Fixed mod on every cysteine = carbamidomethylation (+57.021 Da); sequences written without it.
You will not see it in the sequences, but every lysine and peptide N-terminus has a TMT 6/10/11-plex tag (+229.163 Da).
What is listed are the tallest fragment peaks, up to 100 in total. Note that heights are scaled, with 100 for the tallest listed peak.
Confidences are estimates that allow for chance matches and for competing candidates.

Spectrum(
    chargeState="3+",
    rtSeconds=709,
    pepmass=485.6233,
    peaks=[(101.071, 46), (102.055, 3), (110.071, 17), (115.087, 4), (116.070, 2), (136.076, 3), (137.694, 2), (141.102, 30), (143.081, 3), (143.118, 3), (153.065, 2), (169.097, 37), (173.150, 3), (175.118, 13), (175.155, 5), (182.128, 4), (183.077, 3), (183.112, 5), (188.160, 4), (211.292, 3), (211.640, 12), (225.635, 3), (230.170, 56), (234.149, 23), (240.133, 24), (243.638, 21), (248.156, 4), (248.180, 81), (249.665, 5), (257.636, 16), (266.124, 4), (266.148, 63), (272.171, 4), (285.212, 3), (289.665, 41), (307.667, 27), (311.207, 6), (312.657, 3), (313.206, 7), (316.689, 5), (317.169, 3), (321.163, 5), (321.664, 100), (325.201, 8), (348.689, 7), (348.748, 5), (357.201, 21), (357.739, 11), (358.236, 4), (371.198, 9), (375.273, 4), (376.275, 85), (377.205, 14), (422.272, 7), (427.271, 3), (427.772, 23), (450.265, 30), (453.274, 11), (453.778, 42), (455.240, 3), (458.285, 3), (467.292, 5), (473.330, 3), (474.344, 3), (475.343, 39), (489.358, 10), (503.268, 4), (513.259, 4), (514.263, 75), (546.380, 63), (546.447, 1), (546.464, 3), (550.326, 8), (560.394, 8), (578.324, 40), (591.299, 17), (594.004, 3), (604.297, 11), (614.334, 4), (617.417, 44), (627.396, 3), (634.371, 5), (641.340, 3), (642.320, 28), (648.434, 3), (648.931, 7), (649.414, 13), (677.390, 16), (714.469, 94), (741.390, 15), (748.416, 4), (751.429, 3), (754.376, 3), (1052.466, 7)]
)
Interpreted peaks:
mz,ion
376.275,y1 +K
475.343,y2 +V
546.380,y3 +A
617.417,y4 +A
714.469,y5 +P
357.739,y5 2+
377.205,b1 +M(+15.99)
514.263,b2 +H
257.636,b2 2+
642.320,b3 +Q
321.664,b3 2+
741.390,b4 +V
371.198,b4 2+
455.240,b6 2+ +PA
450.265,b2-CH4SO
578.324,b3-CH4SO
312.657,b3-H2O 2+
677.390,b4-CH4SO
115.087,int AA-CO
141.102,int PA-CO
143.081,int AA
169.097,int PA
240.133,int PAA
266.124,int HQ
101.071,immonium Q
110.071,immonium H
230.170,tag ion
Proposed peptide: M(+15.99)HQVPAAVK, confident
Formula: C59[13C]8H113N15[15N]2O16S
Calculated mass: 1453.8481 Da
Mass error: -0.0 ppm
Cleavages seen: 8 of 8
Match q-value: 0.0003
Species: Gallus gallus
Neutral mass: 1453.848 Da
Order taken from the database: none

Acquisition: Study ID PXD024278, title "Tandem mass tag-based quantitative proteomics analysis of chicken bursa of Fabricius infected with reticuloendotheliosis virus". Source organism: Gallus gallus. The sample: strain: specific-pathogen-free chicken; material: bursa of Fabricius; fraction: 8. Digestion of the proteins employed trypsin. Instrument: Q Exactive Plus; fragmentation: HCD.